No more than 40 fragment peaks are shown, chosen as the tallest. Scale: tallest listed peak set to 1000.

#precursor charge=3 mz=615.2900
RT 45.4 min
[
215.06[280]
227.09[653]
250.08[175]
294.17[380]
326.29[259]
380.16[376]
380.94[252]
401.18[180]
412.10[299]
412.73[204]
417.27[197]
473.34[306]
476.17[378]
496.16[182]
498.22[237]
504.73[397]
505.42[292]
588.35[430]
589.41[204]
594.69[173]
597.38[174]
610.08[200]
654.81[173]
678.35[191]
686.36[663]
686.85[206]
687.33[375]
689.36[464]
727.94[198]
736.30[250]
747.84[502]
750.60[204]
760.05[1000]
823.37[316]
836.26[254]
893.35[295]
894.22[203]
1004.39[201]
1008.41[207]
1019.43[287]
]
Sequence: HRLPM(ox)GDQGFTDFVAH, 95%
PTMs: oxidation on M5
Calculated monoisotopic mass: 1842.8472 Da
Precursor mass error: +0.6 ppm
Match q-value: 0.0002
Precursor neutral mass: 1842.848 Da
Assigned peaks:
- y2, 227.09
- y4, 473.34
- y5, 588.35
- y6, 689.36
- y7, 836.26
- y8, 893.35
- y11^2+, 597.38
- b2, 294.17
- b7, 823.37
- b7^2+, 412.10
- b8^2+, 476.17
- b9, 1008.41
- b9^2+, 504.73
- b12^2+, 686.36
- b13^2+, 760.05
- y3 or b5^2+, 326.29
- y5 M+1, 589.41
- y8 M+1, 894.22

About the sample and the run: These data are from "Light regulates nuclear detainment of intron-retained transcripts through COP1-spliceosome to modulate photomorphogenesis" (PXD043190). Material from Arabidopsis thaliana was analysed. Sample conditions: genotype: DCS6 overexpression (YFP tag); treatment: immunoprecipitation bait DCS6 (YFP tag). Protease used: trypsin. Spectra were acquired by HCD fragmentation; the instrument was Orbitrap Fusion. Fragment m/z values are accurate only to about 0.5.